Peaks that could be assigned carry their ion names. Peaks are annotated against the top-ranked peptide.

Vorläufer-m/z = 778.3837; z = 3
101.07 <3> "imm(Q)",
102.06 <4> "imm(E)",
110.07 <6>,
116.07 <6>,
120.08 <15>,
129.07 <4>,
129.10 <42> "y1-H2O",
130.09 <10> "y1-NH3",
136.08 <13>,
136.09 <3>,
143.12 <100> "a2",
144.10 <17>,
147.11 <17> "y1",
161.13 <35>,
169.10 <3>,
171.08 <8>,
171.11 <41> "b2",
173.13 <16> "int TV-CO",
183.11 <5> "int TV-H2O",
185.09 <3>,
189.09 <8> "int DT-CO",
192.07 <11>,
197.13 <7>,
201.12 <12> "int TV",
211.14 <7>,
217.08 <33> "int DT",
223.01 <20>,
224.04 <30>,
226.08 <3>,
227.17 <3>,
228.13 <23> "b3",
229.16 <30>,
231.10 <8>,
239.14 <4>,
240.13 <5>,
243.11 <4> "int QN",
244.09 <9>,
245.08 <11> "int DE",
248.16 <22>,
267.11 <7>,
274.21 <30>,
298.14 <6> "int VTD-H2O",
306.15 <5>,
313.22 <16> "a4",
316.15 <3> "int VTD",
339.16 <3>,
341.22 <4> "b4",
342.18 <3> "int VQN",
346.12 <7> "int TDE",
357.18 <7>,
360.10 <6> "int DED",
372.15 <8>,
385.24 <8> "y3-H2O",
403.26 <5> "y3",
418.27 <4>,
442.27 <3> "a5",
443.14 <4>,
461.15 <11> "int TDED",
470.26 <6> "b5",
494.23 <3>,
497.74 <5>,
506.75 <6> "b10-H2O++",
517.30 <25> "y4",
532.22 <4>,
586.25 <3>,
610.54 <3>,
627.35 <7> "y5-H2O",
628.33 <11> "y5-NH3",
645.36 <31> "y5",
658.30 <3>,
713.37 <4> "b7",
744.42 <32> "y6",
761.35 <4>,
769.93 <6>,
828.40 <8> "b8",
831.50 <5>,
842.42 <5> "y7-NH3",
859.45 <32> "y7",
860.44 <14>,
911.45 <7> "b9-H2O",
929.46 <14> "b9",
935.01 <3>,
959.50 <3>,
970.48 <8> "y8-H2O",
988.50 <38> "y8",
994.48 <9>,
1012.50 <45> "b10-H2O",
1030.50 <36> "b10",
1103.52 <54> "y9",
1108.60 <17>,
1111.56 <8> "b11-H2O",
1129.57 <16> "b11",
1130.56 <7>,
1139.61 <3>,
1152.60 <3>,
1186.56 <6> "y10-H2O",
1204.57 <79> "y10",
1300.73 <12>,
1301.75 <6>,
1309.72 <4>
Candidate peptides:
#1 GLGIEKDDTTVTDEDVQNE[+14.0157]LK 0.40
#2 GLGIEKDDTTVTDEDVQNELK[+14.0157] 0.15
Measured neutral mass: 2332.129 Da

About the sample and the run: The sample derives from Bacillus subtilis subsp. subtilis str. 168. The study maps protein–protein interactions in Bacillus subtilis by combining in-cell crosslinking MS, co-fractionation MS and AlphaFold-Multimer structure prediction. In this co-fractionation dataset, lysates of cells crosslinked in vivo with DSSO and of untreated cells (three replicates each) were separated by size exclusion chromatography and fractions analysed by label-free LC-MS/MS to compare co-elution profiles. Sample details: strain: 168. The proteins were cleaved with trypsin. Acquisition instrument: Q Exactive.